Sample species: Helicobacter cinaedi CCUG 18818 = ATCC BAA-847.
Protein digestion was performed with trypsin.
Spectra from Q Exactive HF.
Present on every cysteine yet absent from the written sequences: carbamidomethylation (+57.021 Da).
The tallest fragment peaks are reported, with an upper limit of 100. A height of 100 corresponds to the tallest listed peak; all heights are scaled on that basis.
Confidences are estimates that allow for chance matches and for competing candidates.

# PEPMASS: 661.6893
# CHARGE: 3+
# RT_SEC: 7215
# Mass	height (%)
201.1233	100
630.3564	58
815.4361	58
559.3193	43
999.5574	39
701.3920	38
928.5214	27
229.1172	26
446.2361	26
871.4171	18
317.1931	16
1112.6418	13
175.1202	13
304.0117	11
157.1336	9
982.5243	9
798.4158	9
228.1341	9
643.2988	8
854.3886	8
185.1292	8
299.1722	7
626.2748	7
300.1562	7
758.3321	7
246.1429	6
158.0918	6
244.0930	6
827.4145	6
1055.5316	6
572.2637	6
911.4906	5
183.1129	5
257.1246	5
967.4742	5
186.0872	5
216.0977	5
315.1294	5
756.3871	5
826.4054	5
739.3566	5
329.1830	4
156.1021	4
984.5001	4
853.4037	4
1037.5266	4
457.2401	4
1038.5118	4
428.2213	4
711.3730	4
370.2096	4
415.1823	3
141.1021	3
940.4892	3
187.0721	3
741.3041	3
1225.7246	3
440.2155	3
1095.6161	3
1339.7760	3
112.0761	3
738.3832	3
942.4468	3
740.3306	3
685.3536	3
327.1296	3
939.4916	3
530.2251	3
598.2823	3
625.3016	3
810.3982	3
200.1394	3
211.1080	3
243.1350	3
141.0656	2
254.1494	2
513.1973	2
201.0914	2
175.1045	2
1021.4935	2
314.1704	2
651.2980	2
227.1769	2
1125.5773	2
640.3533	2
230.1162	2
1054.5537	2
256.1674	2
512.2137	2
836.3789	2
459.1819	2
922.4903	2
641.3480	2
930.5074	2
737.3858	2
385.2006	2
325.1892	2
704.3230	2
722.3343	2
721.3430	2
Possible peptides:
- DIADQTNLLALNAAIEAAR (99%)
Molecular formula: C84H143N25O30
Theoretical neutral mass: 1982.0433 Da
Share of listed intensity explained: 81%
Bonds covered: 15 of 18
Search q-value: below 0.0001
Residues the ladder does not order: D1-I2, Q5-T6
Peaks accounted for: 175.1202 (y(1)); 317.1931 (y(3)); 446.2361 (y(4)); 559.3193 (y(5)); 630.3564 (y(6)); 701.3920 (y(7)); 815.4361 (y(8)); 928.5214 (y(9)); 999.5574 (y(10)); 1112.6418 (y(11)); 1225.7246 (y(12)); 1339.7760 (y(13)); 229.1172 (b(2)); 300.1562 (b(3)); 415.1823 (b(4)); 758.3321 (b(7)); 871.4171 (b(8)); 984.5001 (b(9)); 1055.5316 (b(10)); 158.0918 (y(1)-NH3); 428.2213 (y(4)-H2O); 798.4158 (y(8)-NH3); 911.4906 (y(9)-NH3); 982.5243 (y(10)-NH3); 1095.6161 (y(11)-NH3); 211.1080 (b(2)-H2O); 626.2748 (b(6)-H2O); 741.3041 (b(7)-NH3); 853.4037 (b(8)-H2O); 854.3886 (b(8)-NH3); 967.4742 (b(9)-NH3); 1037.5266 (b(10)-H2O); 1038.5118 (b(10)-NH3); 201.1233 (a(2)); 157.1336 (internal-IA-CO); 185.1292 (internal-IA); 186.0872 (internal-NA); 187.0721 (internal-AD); 200.1394 (internal-NL-CO); 216.0977 (internal-TN); 227.1769 (internal-LL); 228.1341 (internal-NL); 243.1350 (internal-IE); 244.0930 (internal-DQ); 256.1674 (internal-AAI); 257.1246 (internal-NAA); 299.1722 (internal-ALN); 314.1704 (internal-AIE); 315.1294 (internal-ADQ); 329.1830 (internal-TNL); 370.2096 (internal-ALNA); 457.2401 (internal-QTNL); 459.1819 (internal-DQTN)